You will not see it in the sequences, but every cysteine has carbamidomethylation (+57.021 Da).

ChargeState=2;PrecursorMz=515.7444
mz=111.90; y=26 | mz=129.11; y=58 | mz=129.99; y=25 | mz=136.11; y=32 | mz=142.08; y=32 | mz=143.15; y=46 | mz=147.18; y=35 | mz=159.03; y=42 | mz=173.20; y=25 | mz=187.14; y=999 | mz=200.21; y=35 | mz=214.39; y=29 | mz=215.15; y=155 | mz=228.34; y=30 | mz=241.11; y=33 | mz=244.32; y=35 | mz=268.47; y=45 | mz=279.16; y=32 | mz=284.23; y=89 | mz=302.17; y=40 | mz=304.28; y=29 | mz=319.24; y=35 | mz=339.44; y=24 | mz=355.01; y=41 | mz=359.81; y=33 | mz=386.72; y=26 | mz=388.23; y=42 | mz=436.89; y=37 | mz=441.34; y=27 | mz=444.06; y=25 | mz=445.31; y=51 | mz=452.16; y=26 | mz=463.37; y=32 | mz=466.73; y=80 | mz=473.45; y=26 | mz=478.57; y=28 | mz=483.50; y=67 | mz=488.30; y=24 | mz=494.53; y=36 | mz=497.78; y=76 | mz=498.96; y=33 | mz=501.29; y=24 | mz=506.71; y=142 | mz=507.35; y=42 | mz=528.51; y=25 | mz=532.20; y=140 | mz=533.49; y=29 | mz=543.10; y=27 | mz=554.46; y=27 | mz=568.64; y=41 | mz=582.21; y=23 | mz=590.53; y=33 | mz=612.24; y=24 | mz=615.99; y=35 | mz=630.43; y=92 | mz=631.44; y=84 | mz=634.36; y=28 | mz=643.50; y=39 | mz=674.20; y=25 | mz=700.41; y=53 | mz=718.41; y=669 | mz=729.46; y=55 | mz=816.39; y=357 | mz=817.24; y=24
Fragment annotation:
  147.18 y1 +K
  319.24 y3 +TA
  630.43 y6 +SGS(ph)
  816.39 y8 +SV
  215.15 b2 +TI
  488.30 b5 +SVS
  129.11 y1-H2O
  200.21 y2-H2O
  388.23 y4-H3PO4
  445.31 y5-H3PO4
  532.20 y6-H3PO4
  612.24 y6-H2O
  718.41 y8-H3PO4
  284.23 b3-H2O
  187.14 a2
  506.71 precursor-H2O(2+)
  817.24 y8 isotope
Best hit: TISVSGS(ph)TAK (probable, 95%)
Elemental formula: C39H72N11O19P
Error: -0.1 ppm
Bond coverage: 5 of 9
Taxon: Homo sapiens

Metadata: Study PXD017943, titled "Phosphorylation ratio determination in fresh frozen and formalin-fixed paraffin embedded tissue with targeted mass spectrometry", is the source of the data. The sample analysed here came from Homo sapiens. Conditions of this sample: material: formalin-fixed paraffin-embedded brain tissue; clinical group: glioblastoma multiforme. What were the spectra measured on? Orbitrap Fusion Lumos. The fragment scans are low resolution (about ±0.5 m/z).